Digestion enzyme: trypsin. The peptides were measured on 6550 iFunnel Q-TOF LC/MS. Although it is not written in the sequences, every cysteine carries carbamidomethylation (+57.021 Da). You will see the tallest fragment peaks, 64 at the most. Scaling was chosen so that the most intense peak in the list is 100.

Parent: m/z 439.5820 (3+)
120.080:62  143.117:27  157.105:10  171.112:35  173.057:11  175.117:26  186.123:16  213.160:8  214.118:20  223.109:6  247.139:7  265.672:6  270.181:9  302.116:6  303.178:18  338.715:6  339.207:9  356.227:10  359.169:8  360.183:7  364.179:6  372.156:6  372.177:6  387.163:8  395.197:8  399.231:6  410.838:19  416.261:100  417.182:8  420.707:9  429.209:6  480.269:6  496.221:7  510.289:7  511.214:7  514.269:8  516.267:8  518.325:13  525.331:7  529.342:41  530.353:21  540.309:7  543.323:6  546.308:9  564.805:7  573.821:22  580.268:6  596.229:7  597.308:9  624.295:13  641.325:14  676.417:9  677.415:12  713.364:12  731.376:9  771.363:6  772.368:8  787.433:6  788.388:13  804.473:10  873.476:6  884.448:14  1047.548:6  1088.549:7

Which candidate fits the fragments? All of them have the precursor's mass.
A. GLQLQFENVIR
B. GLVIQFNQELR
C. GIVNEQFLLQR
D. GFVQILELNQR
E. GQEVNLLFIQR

Chosen: C (GIVNEQFLLQR). Matched b and y fragment ions: 4 for A, 5 for B, 13 for C, 3 for D and 6 for E.

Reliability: 99%
Matched peaks: 175.117 is y1, 303.178 is y2, 416.261 is y3, 529.342 is y4, 676.417 is y5, 338.715 is y5^2+, 804.473 is y6, 1047.548 is y8, 573.821 is y9^2+, 171.112 is b2, 270.181 is b3, 641.325 is b6, 788.388 is b7, 399.231 is y3-NH3, 787.433 is y6-NH3, 564.805 is y9-H2O^2+, 624.295 is b6-NH3, 771.363 is b7-NH3, 884.448 is b8-NH3, 143.117 is a2, 186.123 is internal VN-CO, 213.160 is internal IV, 214.118 is internal VN, 120.080 is immonium F